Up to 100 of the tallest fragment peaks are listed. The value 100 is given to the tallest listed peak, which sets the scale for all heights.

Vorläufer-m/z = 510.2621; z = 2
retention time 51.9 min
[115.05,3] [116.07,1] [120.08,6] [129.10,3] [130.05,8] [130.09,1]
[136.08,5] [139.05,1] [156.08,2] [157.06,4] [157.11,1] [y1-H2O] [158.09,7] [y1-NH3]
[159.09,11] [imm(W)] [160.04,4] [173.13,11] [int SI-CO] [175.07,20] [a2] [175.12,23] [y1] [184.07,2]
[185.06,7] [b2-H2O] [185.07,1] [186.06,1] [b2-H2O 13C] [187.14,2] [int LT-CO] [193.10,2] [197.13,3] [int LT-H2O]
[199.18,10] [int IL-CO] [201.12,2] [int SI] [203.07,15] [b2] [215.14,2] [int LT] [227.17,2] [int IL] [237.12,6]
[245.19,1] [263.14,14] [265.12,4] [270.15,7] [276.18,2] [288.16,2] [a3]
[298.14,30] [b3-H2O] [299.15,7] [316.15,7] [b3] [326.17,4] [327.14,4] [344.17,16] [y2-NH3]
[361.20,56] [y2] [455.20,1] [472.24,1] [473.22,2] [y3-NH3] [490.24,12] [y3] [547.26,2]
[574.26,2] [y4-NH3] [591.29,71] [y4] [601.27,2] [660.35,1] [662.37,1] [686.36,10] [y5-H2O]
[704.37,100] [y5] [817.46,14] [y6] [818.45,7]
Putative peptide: DSILTEWR
ID confidence: 99%
Mods: none | Chemical formula: C45H70N12O15 | Explained intensity: 80% | Cleavages seen: 6 of 7 | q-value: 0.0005

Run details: Digestion protease: trypsin. The mass spectrometer was Q Exactive.